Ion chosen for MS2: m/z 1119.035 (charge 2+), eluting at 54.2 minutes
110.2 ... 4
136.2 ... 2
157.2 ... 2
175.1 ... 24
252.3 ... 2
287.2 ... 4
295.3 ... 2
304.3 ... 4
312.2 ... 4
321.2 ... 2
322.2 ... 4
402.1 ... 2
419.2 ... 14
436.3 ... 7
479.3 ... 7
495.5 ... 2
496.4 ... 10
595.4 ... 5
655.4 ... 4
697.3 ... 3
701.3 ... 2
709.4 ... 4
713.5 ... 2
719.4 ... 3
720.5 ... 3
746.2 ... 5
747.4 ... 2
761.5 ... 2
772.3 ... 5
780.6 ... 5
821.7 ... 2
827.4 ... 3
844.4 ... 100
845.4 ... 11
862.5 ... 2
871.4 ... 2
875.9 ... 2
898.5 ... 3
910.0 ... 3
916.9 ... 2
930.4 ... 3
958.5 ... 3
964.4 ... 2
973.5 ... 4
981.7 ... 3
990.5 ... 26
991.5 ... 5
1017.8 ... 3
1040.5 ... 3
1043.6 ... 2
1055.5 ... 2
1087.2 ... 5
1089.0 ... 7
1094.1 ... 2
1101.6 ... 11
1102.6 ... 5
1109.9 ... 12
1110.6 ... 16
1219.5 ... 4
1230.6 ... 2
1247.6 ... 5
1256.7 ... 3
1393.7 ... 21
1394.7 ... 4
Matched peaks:
175.1,y1 +R
312.2,y2 +H
496.4,y4 +PS
595.4,y5 +V
709.4,y6 +N
780.6,y7 +A
990.5,y9 +PI
1256.7,y11 +HE
1393.7,y12 +H
697.3,y12(2+)
910.0,y15(2+) +YFD
304.3,b2 +FR
419.2,b3 +D
844.4,b6 +YFD
1247.6,b9 +HHE
157.2,y1-18
479.3,y4-17
973.5,y9-17
287.2,b2-17
402.1,b3-17
827.4,b6-17
964.4,b7-17
1101.6,b8-17
1230.6,b9-17
701.3,a5
1109.9,parent-18(2+)
110.2,imm(H)
136.2,imm(Y)
845.4,b6 13C
991.5,y9 13C
1394.7,y12 13C
Leading candidate: FRDYFDHHEPIANVPSHR
Confidence: 0.99
Mods: none; Chemical formula: C101H141N31O28; Calculated monoisotopic mass: 2236.0562 Da; Intensity explained: 73%; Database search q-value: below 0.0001

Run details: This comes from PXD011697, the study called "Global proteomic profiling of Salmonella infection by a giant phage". Conditions of this sample: organism: Salmonella enterica serovar Typhimurium; material: cells; medium: M9CA medium with glucose. For digestion, trypsin was used. MS instrument: Orbitrap Fusion Lumos. Fragment m/z values are accurate only to about 0.5.